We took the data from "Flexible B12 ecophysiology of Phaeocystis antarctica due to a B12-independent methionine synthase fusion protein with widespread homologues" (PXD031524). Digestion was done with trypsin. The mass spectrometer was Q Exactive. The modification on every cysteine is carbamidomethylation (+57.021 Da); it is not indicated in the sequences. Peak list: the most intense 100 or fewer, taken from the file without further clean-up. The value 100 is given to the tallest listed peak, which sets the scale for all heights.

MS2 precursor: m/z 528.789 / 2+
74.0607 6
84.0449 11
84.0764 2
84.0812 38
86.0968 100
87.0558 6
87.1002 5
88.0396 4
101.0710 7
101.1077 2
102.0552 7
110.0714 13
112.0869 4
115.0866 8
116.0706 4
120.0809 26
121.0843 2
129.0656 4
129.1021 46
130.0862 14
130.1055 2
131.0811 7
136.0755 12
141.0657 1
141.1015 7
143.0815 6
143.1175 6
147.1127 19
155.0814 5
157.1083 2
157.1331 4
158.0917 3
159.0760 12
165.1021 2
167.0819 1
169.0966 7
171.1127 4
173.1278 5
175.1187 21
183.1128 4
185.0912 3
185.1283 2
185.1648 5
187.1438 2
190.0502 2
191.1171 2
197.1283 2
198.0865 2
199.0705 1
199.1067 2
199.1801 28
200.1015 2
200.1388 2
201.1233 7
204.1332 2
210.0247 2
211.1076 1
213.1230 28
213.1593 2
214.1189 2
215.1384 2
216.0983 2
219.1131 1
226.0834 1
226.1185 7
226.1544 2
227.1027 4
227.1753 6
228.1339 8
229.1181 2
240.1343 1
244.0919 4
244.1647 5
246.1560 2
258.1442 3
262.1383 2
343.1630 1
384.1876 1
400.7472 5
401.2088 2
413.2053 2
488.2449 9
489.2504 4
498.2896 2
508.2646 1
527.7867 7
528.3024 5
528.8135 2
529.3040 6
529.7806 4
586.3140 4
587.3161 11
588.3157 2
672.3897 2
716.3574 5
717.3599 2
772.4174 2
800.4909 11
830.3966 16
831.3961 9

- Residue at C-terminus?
  R, that is, arginine.

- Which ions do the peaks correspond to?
  175.1187 [y1], 401.2088 [y3], 488.2449 [y4], 587.3161 [y5], 716.3574 [y6], 830.3966 [y7], 227.1753 [b2], 157.1083 [y1-H2O], 158.0917 [y1-NH3], 384.1876 [y3-NH3], 199.1801 [a2], 343.1630 [int NEV], 413.2053 [int EVSP], 84.0449 [immonium E-H2O], 86.0968 [immonium L/I], 87.0558 [immonium N], 102.0552 [immonium E], 112.0869 [immonium R-NH3], 87.1002 [immonium L/I isotope], 489.2504 [y4 isotope], 588.3157 [y5 isotope], 717.3599 [y6 isotope], 831.3961 [y7 isotope]

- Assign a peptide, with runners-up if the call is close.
  1. LINEVSPER, 0.99

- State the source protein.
  Helicase ATP-binding domain-containing protein (PANT1444_LOCUS15776, A0A7S0HQI1), residues 154 to 162.

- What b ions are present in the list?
  b2.